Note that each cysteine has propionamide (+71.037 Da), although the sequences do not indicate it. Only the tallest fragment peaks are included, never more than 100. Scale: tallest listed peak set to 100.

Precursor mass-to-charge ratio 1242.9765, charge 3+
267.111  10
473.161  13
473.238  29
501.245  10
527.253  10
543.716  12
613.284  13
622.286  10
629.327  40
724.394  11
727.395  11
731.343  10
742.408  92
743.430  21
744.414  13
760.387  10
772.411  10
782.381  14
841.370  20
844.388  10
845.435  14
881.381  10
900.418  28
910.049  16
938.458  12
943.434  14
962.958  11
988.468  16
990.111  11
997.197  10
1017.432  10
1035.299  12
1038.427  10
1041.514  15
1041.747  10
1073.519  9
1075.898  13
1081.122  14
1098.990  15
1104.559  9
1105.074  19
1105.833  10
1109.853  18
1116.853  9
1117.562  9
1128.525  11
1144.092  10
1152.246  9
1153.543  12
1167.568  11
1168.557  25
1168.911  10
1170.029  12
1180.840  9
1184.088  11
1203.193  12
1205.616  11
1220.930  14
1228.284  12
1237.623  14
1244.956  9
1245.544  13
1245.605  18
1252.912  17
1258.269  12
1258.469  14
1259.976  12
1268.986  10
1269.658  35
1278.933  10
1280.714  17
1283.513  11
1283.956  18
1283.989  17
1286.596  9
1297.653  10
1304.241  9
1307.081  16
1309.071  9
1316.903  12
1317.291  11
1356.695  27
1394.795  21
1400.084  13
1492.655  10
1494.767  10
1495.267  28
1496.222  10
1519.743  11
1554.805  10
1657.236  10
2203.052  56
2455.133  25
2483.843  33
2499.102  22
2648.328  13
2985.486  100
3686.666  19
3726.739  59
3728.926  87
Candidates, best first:
  NVTASGVIPQISLIMGPCAGGAVYSPALTDFTFMVK (confidence 90%)
Modifications: only the fixed ones; Formula: C168H268N40O49S3; Calculated monoisotopic mass: 3725.8871 Da; Intensity explained: 28%; Bonds covered: 13 of 35; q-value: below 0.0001; Protein match: Propionyl-CoA carboxylase beta chain, mitochondrial (PCCB, P05166); Residues: 183-218; Measured neutral mass: 3725.908 Da; Order not shown by the fragments: N1-S5, G6-V7, P9-L13, P17-G21, A22-V23, P26-L28, T29-D30, F31-K36
Interpreted peaks:
473.238  b5
629.327  b7
724.394  b8-H2O
742.408  b8
760.387  y13²⁺
772.411  y6
845.435  y15²⁺
988.468  y8
1073.519  y20²⁺
1167.568  y22²⁺
1269.658  y11
1280.714  b13
1356.695  y12
1519.743  y13
2203.052  y21
2985.486  y28

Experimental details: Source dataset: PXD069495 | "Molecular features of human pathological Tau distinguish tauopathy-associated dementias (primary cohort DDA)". Organism of origin: Homo sapiens. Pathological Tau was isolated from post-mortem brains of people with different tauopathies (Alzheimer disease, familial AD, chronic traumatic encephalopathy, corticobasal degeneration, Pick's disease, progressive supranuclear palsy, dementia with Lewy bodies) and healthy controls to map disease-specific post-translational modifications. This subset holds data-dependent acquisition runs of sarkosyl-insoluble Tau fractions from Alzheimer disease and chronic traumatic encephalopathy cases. Recorded for this sample: material: cerebral cortex; clinical group: chronic traumatic encephalopathy; extract: sarkosyl-insoluble fraction. Proteins were cut into peptides with trypsin. Acquisition instrument: timsTOF Pro.